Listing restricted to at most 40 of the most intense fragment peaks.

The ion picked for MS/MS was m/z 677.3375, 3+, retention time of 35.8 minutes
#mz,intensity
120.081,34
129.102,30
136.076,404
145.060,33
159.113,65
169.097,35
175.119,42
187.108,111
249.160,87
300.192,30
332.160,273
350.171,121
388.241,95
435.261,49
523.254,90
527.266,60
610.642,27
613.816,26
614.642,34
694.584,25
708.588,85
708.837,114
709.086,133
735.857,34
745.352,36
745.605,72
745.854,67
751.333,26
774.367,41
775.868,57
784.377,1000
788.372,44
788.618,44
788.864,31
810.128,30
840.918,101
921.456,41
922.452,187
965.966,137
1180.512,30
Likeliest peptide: VSYIPDEQIAQGPEN[Deamidated]GRR
Posterior probability: 80%
Competing matches: another sequence or form, 20%
Neutral mass: 2028.991 Da
Peaks accounted for: {"immonium Y": 136.076, "a2": 159.113, "b2-H2O": 169.097, "y1": 175.119, "b2": 187.108, "b3-H2O": 332.160, "b3": 350.171, "y3": 388.241, "y11++": 613.816, "y13++": 735.857, "y14-NH3++": 775.868, "y14++": 784.377, "y15++": 840.918, "y16++": 922.452, "y17++": 965.966}

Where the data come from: The analysed material came from Homo sapiens. Recorded for this sample: strain: HEK293T; medium: DMEM with 10% fetal calf serum and 2 mM glutamine; method: Q Exactive, HCD, label-free. Protease: trypsin. Fragmentation mode: HCD.